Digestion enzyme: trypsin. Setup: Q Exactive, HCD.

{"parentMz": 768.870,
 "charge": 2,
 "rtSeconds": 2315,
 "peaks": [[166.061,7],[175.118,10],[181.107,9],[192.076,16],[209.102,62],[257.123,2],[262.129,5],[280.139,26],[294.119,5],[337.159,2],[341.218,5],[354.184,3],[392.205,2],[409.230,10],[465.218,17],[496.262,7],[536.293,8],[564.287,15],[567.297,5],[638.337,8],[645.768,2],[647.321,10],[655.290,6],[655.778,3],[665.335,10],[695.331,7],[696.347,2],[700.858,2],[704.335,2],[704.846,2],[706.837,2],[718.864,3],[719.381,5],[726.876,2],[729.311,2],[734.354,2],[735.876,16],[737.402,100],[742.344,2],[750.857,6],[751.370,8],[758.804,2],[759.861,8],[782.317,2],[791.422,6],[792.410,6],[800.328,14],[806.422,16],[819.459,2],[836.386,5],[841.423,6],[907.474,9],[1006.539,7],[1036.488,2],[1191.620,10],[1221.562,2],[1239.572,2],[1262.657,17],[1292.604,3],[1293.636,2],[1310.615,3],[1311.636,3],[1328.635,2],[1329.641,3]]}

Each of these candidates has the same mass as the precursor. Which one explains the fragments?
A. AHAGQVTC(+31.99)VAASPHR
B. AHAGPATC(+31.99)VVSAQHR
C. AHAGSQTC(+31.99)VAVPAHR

Which one? A, AHAGQVTC(+31.99)VAASPHR. Matches among the b and y ions: 14 for A, 5 for B and 5 for C.

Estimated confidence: 90%
Interpreted peaks:
y7	737.402
b2	209.102
b3	280.139
b5	465.218
b6	564.287
b8	800.328
b7-18	647.321
y3	409.230
y1	175.118
b7	665.335
a2	181.107
y6	638.337
p-18^2	759.861
a6	536.293
y4	496.262
b3-18	262.129
y5	567.297
y13 13C	1329.641
y13-18	1310.615
b4	337.159
int(AGQ)	257.123
b8-18	782.317
y3-17	392.205
y12-18	1239.572
y13	1328.635